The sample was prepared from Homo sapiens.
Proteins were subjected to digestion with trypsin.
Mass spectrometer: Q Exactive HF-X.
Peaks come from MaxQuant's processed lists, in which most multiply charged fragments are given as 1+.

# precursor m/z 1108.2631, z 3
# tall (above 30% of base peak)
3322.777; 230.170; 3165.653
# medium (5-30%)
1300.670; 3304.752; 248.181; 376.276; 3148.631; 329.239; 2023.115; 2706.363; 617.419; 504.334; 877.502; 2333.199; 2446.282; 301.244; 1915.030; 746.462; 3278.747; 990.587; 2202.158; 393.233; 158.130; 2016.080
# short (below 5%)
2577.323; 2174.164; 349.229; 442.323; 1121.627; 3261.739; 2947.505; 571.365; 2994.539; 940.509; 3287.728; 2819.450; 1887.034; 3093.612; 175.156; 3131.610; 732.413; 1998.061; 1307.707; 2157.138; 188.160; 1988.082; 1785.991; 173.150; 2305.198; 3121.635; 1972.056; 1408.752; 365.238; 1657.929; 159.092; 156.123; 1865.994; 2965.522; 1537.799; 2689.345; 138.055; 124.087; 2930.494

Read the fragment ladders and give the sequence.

Neutral mass 3321.767 Da (precursor m/z 1108.2631, 3+).

y fragments, read from the C-terminus, starting with one water and one proton (19.018):
y1 376.276: +357.258 = K(+229.16)
y2 504.334: +128.058 = Q
y3 617.419: +113.085 = L/I
y4 746.462: +129.043 = E
y5 877.502: +131.040 = M
y6 990.587: +113.085 = L/I
y7 1121.627: +131.040 = M
y8 1307.707: +186.080 = W
y9 1408.752: +101.045 = T
y10 1537.799: +129.047 = E
y12 2023.115: +485.316 = possibly K(+229.16) + Q
y? 2994.539: +971.424 = a gap (residues unknown)
From the final y ion to the full peptide (MH+): 328.24 = V with the terminal +229.16

b-ion series, N-terminus onward, starting at 1.007 (a proton):
b1 329.239: +328.232 = V with the terminal +229.16
b2 442.323: +113.084 = L/I
b3 571.365: +129.042 = E
b? 1300.670: +729.305 = a gap (residues unknown)
b? 1657.929: +357.259 = K(+229.16)
b? 1785.991: +128.062 = Q
b? 1915.030: +129.039 = E
b? 2016.080: +101.050 = T
b? 2202.158: +186.078 = W
b? 2333.199: +131.041 = M
b? 2446.282: +113.083 = L/I
b? 2577.323: +131.041 = M
b? 2706.363: +129.040 = E
b? 2819.450: +113.087 = L/I
b? 2947.505: +128.055 = Q
Gap from the last b ion to MH+ - H2O: 357.26 = K(+229.16)

These steps get as far as (tmt)-VLE{729.305}K(tmt)QETWMLMELQK(tmt), leaving the gaps open. Each L may be isoleucine.

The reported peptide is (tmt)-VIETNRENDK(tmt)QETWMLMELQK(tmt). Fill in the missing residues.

- TNREND: calculated 729.304, observed 729.305
Whole peptide: calculated 3321.767 Da, measured 3321.767.

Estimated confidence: 99%
Peak annotations:
- immonium W, 159.092
- tag ion, 230.170
- a1, 301.244
- b1, 329.239
- y1, 376.276
- b2, 442.323
- y2, 504.334
- b3, 571.365
- y3, 617.419
- y4, 746.462
- y5, 877.502
- y6, 990.587
- y7, 1121.627
- b9, 1300.670
- y8, 1307.707
- y9, 1408.752
- y10, 1537.799
- b10, 1657.929
- b11, 1785.991
- a12, 1887.034
- b12, 1915.030
- a13, 1988.082
- b13-H2O, 1998.061
- b13, 2016.080
- y12, 2023.115
- a14, 2174.164
- b14, 2202.158
- a15, 2305.198
- b15, 2333.199
- b16, 2446.282
- b17, 2577.323
- b18-NH3, 2689.345
- b18, 2706.363
- b19, 2819.450
- b20-NH3, 2930.494
- b20, 2947.505
- y20, 2994.539
- precursor, 3322.777